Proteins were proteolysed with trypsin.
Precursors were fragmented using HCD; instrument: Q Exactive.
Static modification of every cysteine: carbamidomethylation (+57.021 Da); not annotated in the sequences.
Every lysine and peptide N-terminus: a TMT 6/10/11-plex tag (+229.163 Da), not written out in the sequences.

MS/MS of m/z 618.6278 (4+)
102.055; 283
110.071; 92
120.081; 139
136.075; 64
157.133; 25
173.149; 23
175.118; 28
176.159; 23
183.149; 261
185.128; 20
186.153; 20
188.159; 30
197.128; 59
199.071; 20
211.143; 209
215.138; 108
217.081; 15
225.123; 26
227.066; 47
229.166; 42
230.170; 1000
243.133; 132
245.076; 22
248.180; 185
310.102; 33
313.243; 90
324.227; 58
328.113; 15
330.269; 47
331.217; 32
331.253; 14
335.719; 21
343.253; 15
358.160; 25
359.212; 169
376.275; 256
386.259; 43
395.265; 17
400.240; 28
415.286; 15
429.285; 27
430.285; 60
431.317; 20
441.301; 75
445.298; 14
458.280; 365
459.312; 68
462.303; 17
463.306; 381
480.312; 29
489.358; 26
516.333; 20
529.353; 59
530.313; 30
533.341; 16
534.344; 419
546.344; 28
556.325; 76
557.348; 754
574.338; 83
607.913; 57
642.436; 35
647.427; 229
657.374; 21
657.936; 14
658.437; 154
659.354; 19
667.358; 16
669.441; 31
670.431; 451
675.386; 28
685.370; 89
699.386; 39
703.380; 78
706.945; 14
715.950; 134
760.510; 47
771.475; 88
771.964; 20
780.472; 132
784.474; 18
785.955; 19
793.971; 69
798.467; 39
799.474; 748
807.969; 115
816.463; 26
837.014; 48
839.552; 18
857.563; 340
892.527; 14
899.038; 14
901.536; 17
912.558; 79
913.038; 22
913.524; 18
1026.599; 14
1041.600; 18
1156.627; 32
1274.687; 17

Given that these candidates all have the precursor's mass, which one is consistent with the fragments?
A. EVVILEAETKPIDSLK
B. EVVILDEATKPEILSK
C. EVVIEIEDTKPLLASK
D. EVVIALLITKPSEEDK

C

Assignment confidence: 99%
Peak assignments: 230.17 -> intact tag; 557.35 -> b3; 799.47 -> b5; 670.43 -> b4; 534.34 -> y3; 463.31 -> y2; 458.28 -> b2; 857.56 -> y6; 102.06 -> immonium E; 183.15 -> internal PL-28; 376.28 -> y1; 647.43 -> y4; 211.14 -> internal PL; 359.21 -> b1; 658.44 -> y8^2+; 715.95 -> y9^2+; 780.47 -> y10^2+; 243.13 -> internal IE; 807.97 -> b10^2+; 215.14 -> internal IE-28; 771.48 -> a5; 574.34 -> internal DTK; 912.56 -> b6; 703.38 -> internal EDTK; 556.33 -> internal DTK-18; 441.30 -> internal TK-18; 459.31 -> internal TK; 430.29 -> a2; 529.35 -> a3; 324.23 -> internal PLL; 607.91 -> y7^2+; 837.01 -> y11^2+; 760.51 -> y5; 227.07 -> internal ED-18; 642.44 -> a4; 331.22 -> a1; 1156.63 -> b8; 429.29 -> y6^2+; 225.12 -> internal IE-18; 358.16 -> internal IED; 157.13 -> internal LA-28; 913.04 -> b12^2+; 245.08 -> internal ED; 199.07 -> internal DT-18; 516.33 -> y3-18; 431.32 -> internal TK-28; 185.13 -> internal LA; 771.96 -> y10-17^2+; 1041.60 -> b7; 839.55 -> y6-18; 901.54 -> y12^2+; 395.27 -> internal PLLA; 217.08 -> internal DT; 445.30 -> y2-18; 892.53 -> y12-18^2+; 706.95 -> y9-18^2+